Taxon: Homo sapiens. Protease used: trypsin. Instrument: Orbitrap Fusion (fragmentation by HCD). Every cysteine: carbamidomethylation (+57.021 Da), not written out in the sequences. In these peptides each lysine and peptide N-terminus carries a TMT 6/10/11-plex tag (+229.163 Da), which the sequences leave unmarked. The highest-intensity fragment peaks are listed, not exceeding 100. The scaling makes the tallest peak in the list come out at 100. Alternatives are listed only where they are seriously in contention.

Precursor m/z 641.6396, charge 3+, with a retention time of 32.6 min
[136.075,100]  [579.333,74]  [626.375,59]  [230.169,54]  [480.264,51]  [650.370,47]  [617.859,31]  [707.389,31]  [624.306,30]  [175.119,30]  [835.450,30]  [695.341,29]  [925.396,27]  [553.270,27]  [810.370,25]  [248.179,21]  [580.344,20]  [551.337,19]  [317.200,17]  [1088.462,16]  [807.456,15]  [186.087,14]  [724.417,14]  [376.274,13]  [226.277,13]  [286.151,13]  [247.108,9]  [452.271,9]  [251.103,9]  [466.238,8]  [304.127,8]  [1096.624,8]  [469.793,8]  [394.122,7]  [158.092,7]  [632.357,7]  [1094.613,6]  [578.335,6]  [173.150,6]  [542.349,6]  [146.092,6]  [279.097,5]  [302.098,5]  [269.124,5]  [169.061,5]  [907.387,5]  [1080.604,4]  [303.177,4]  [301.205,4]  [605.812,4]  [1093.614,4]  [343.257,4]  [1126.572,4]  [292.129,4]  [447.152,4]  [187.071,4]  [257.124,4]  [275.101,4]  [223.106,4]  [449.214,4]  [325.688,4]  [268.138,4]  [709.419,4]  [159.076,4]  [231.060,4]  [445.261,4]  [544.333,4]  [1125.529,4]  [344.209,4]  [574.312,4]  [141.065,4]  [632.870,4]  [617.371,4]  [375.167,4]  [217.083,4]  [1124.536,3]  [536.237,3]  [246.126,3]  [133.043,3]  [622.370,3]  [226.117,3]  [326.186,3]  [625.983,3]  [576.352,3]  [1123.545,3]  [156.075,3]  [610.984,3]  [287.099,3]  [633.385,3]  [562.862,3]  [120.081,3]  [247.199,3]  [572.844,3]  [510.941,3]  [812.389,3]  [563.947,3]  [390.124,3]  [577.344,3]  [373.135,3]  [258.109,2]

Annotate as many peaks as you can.
ion	m/z
y_1	175.12
y_2	303.18
y_3	466.24
y_4	553.27
y_5	624.31
y_6	695.34
y_7	810.37
y_8	925.40
y_9	1088.46
b_1	317.20
b_2	480.26
b_3	579.33
b_4	650.37
b_5	707.39
b_6	835.45
y_1-NH3	158.09
y_2-NH3	286.15
y_3-NH3	449.21
y_4-NH3	536.24
y_4-H2O^2+	268.14
y_8-H2O	907.39
b_4-H2O	632.36
a_2	452.27
a_3	551.34
a_4	622.37
a_6	807.46
internal-AS-H2O	141.07
internal-AS	159.08
internal-GQ	186.09
internal-DA	187.07
internal-SY-CO	223.11
internal-DD	231.06
internal-SY	251.10
internal-AGQ	257.12
internal-DAA	258.11
internal-YD	279.10
internal-QY	292.13
internal-DDA	302.10
internal-DDAA	373.14
internal-YDD	394.12
imm(Y)	136.08
cleaved tag	230.17

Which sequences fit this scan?
SYVAGQYDDAASYQR, 0.99

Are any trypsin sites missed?
It has none.

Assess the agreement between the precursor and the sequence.
By calculation the m/z is 641.6409, which means an error of -2.0 ppm.

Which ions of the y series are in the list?
y1, y2, y3, y4, y5, y6, y7, y8 and y9.

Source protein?
Glucose-6-phosphate 1-dehydrogenase (G6PD, P11413), residues 106 to 120.